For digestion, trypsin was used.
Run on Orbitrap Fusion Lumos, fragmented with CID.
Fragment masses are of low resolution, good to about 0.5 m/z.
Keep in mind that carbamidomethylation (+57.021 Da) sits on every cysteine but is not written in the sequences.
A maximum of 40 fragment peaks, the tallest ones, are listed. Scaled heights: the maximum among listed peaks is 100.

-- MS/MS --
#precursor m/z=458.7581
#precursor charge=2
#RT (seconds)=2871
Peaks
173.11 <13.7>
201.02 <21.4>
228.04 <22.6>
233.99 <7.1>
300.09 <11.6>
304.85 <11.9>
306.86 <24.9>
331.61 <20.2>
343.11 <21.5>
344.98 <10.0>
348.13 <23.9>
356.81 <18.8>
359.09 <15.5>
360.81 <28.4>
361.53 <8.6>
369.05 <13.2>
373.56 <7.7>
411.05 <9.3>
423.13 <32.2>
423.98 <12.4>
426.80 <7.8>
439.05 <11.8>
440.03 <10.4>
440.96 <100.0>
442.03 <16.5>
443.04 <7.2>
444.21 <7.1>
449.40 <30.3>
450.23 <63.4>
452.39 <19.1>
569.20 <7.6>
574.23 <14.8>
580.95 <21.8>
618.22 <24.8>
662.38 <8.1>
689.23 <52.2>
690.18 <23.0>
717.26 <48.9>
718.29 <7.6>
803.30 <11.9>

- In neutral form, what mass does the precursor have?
  915.502 Da, from (m/z − 1.00728) × 2.

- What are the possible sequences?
  LNDLLNSK (confidence 95%)

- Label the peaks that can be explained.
  b2 = 228.04, y2 = 233.99, b3 = 343.11, y3 = 348.13, b4-NH3 = 439.05, parent-H2O++ = 449.40, b5 = 569.20, y5 = 574.23, y6 = 689.23, y6 isotope = 690.18, y7 = 803.30

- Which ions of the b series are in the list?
  b2, b3 and b5.

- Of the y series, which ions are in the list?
  y2, y3, y5, y6 and y7.

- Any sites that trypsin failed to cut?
  There are none.

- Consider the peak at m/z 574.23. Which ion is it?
  The signal at m/z 574.23 is annotated y5: the last 5 residues (LLNSK), charge 1+.